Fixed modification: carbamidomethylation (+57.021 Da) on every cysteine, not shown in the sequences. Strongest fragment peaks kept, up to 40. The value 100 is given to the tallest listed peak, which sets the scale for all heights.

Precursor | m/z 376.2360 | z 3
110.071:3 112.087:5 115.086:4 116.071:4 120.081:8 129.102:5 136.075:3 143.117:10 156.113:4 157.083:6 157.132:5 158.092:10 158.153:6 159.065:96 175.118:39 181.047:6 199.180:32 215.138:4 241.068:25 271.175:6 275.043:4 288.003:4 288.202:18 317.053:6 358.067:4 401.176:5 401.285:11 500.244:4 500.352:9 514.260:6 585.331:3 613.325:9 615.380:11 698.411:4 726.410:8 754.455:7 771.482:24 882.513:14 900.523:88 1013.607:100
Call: LLERDLVLR, strong or LLERDVLLR, very weak
Formula: C50H91N15O14; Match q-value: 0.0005; Protein match: Acyl-coenzyme A oxidase (DASC09_020570, A0AAV5QJJ7); Location: 52-60; Observed mass: 1125.686 Da
Assigned peaks (best match): 175.118: y(1), 288.202: y(2), 500.352: y(4), 615.380: y(5), 771.482: y(6), 900.523: y(7), 1013.607: y(8), 158.092: y(1)-NH3, 271.175: y(2)-NH3, 754.455: y(6)-NH3, 882.513: y(7)-H2O, 199.180: a(2), 401.176: internal ERD, 514.260: internal LERD, 112.087: immonium R-NH3

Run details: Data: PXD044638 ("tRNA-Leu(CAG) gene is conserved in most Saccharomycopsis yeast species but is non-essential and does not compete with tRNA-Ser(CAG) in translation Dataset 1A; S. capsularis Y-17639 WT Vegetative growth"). Sample species: Saccharomycopsis capsularis. Conditions of this sample: strain: NRRL Y-17639; genotype: wild type; material: cells; medium: YPD agar; time: vegetative growth, 3 days. For digestion, trypsin was used. The instrument was Q Exactive. Note that fragments of known charge are reported as if singly charged.